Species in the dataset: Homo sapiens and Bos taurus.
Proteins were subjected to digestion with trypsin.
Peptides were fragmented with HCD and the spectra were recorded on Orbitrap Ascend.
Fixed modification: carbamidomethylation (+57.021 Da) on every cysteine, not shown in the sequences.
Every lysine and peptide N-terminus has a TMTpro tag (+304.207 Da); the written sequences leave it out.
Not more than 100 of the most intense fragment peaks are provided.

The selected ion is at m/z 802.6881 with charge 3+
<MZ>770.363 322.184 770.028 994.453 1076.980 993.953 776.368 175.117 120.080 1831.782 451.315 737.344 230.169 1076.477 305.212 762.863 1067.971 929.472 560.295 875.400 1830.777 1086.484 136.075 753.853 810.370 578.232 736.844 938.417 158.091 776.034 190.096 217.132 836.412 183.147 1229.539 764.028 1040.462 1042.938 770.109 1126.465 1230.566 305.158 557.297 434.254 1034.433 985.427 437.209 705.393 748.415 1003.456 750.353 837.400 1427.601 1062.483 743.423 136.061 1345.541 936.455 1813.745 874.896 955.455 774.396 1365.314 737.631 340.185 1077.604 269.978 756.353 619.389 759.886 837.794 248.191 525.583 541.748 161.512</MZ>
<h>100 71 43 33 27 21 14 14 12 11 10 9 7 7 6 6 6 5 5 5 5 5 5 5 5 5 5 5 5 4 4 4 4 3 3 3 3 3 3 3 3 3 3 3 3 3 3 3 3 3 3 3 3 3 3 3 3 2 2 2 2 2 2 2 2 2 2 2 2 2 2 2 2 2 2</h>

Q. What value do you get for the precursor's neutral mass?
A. It comes to 2405.042 Da, via (m/z − 1.00728) × 3.

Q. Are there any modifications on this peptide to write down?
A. Yes, as follows: phosphorylation on S3.

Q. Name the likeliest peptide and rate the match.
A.
#1 EGS[+79.9663]FESRYQQPFEDFR [99%]

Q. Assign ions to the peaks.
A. immonium F 120.080; immonium Y 136.075; y1-NH3 158.091; y1 175.117; y2-NH3 305.158; cleaved tag 305.212; y2 322.184; b1 434.254; y3 437.209; b3-H3PO4 560.295; y11 2+ 736.844; parent-H3PO4 3+ 770.028; parent-H3PO4 3+ 13C 770.363; y6 810.370; y13 2+ 874.896; y13 2+ 13C 875.400; b13 2+ 985.427; b14-H3PO4 2+ 993.953; b14-H3PO4 2+ 13C 994.453; b14-NH3 2+ 1034.433; b14 2+ 1042.938; y9 1229.539

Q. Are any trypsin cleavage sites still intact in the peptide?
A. Missed sites: 1, after R7.

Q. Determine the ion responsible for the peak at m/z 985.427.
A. Peak m/z 985.427 -> b13 2+: the first 13 residues (EGSFESRYQQPFE), charge 2+.

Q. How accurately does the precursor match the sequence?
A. The theoretical m/z is 802.6956, which gives an error of -9.4 ppm.